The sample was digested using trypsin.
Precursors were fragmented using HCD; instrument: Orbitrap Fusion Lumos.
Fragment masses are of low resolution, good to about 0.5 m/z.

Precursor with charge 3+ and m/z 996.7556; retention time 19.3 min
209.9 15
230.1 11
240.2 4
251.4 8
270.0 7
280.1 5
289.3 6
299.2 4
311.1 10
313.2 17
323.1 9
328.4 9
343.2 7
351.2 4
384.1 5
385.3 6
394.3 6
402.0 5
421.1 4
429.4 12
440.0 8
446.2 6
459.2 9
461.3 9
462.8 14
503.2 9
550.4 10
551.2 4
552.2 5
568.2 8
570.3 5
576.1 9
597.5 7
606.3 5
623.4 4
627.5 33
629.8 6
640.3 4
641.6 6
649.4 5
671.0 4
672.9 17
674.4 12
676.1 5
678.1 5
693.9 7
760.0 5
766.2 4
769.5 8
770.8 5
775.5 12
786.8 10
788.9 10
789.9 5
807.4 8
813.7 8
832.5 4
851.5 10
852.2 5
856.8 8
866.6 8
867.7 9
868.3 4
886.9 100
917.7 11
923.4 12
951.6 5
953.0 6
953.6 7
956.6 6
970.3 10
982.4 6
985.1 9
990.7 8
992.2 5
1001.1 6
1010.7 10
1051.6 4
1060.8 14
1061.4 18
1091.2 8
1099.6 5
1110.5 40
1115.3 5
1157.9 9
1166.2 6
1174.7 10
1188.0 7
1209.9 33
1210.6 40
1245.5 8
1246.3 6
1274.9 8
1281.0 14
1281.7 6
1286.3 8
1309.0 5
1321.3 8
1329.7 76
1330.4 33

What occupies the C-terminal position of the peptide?
R (arginine).

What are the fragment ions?
886.9 y25+++, 1329.7 y25++, 1110.5 y20++ or b21++, 1209.9 y22++, 1061.4 y19++, 313.2 b3-H2O+, 1281.0 y24++, 1010.7 y18++, 1174.7 y21++, 970.3 y9+, 550.4 y10++, 503.2 y5+, 769.5 y7+ or b8+, 1245.5 y23++, 289.3 y3+, 953.0 y17++, 1099.6 y10+, 570.3 b6+, 951.6 b10-H2O+, 640.3 y6+

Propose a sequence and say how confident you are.
  TTQPAAAQVTDSDDEDDEESNEHTLGGR (99%)

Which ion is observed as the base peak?
The annotation at m/z 886.9 is y25+++, which stands for the last 25 residues (PAAAQVTDSDDEDDEESNEHTLGGR), charge 3+.

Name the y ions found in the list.
y3, y5, y6, y9, y10, y17, y18, y19, y21, y22, y23, y24 and y25.